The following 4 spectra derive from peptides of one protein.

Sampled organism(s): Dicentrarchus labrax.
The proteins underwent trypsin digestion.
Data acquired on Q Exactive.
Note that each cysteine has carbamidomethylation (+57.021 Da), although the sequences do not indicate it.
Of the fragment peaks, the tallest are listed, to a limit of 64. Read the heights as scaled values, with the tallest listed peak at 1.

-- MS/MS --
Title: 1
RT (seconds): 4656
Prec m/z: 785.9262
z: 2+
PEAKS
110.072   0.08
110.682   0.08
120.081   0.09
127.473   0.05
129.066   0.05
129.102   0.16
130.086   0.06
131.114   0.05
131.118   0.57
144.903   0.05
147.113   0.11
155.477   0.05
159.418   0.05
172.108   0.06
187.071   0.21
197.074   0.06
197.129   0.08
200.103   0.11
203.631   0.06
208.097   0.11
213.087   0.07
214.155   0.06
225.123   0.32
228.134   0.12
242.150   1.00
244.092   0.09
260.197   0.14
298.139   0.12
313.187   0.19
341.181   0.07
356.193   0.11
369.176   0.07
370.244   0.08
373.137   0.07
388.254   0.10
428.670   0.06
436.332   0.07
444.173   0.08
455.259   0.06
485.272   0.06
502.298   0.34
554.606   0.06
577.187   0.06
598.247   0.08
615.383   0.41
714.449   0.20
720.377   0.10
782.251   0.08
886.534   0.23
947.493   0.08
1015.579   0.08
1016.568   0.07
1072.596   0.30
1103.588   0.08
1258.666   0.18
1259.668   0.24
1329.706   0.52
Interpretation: IQAGEGETAVLNQLK (0.99)
Assigned peaks:
129.066 internal-AG
129.102 y1-H2O
130.086 y1-NH3
147.113 y1
172.108 internal-QA-CO
187.071 internal-GE
200.103 internal-QA
214.155 a2
225.123 b2-NH3
228.134 internal-LN
242.150 b2
244.092 internal-GEG
260.197 y2
313.187 b3
356.193 internal-LNQ
370.244 y3-H2O
373.137 internal-GEGE
388.254 y3
455.259 internal-VLNQ
485.272 y4-NH3
502.298 y4
615.383 y5
714.449 y6
720.377 y14-H2O++
886.534 y8
1015.579 y9
1072.596 y10
1258.666 y12
1259.668 y12 iso1
1329.706 y13

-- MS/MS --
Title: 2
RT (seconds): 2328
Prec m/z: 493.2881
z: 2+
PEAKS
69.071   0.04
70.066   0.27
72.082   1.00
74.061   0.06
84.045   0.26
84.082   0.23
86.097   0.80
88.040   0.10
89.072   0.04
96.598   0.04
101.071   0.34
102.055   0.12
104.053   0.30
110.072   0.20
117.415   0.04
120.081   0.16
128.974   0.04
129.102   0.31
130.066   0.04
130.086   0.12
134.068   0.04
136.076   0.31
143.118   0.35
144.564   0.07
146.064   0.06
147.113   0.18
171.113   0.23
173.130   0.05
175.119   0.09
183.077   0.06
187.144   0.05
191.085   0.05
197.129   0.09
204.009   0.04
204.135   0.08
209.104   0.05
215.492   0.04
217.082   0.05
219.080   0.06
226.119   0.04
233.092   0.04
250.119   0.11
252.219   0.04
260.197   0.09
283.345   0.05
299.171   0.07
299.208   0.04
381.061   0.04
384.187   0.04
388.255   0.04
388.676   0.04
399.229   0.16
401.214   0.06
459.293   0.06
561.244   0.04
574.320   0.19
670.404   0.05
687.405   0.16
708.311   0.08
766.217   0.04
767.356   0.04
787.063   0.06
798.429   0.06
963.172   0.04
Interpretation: VAQLDAQLK (0.99)
Assigned peaks:
72.082 immonium V
84.045 immonium Q-NH3
84.082 immonium K-NH3
86.097 immonium L/I
88.040 immonium D
101.071 immonium Q
129.102 y1-H2O
130.086 y1-NH3
143.118 a2
147.113 y1
171.113 b2
260.197 y2
299.171 b3
388.255 y3
399.229 y7-H2O++
459.293 y4
574.320 y5
687.405 y6
798.429 y7-NH3

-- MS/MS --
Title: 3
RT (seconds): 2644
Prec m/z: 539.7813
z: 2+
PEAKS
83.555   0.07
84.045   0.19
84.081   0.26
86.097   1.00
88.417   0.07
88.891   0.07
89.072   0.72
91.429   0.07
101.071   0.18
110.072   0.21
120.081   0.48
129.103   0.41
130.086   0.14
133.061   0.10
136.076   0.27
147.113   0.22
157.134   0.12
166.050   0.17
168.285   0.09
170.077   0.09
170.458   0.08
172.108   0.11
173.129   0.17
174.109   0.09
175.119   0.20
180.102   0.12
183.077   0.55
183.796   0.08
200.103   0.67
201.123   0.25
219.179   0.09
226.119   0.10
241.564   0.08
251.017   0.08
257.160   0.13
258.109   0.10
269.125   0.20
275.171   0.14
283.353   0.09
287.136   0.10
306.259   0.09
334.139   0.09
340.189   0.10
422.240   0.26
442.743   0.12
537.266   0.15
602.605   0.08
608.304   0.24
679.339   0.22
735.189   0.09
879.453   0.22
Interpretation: AQSLAADFQK (0.99)
Assigned peaks:
84.045 immonium Q-NH3
84.081 immonium K-NH3
86.097 immonium L/I
101.071 immonium Q
120.081 immonium F
129.103 y1-H2O
130.086 y1-NH3
147.113 y1
172.108 a2
173.129 internal-SL-CO
183.077 b2-NH3
200.103 b2
201.123 internal-SL
257.160 y2-H2O
258.109 internal-AAD
269.125 b3-H2O
275.171 y2
287.136 b3
334.139 internal-ADF
422.240 y3
537.266 y4
608.304 y5
679.339 y6
879.453 y8

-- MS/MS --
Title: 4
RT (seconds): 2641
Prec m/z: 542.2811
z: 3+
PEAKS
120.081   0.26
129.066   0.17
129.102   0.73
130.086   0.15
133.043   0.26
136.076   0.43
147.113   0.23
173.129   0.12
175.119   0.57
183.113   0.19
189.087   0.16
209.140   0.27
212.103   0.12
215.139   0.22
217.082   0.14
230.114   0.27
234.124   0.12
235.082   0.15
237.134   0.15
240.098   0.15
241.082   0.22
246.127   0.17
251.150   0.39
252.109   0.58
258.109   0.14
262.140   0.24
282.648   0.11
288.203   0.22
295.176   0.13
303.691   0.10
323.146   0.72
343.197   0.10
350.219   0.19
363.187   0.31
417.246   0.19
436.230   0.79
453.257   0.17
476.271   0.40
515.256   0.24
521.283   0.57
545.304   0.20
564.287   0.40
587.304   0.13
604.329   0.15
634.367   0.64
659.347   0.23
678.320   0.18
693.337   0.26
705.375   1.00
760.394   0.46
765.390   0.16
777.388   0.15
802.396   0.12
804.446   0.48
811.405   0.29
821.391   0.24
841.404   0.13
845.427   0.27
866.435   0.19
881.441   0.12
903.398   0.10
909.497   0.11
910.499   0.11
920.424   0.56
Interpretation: NHALQEQVTQLTDK (0.99)
Assigned peaks:
129.102 y1-H2O
130.086 y1-NH3
147.113 y1
235.082 b2-NH3
252.109 b2
262.140 y2
282.648 b5++
323.146 b3
343.197 internal-TQL
363.187 y3
436.230 b4
476.271 y4
564.287 b5
587.304 y5-NH3
604.329 y5
693.337 b6
705.375 y6
804.446 y7
821.391 b7

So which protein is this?
Early endosome antigen 1 (eea1, A0A8C4NWS6).

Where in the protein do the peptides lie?
IQAGEGETAVLNQLK (542-556), NHALQEQVTQLTDK (559-572), VAQLDAQLK (626-634), AQSLAADFQK (823-832).

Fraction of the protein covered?
The protein has 1400 residues and they cover 48 of them (3%).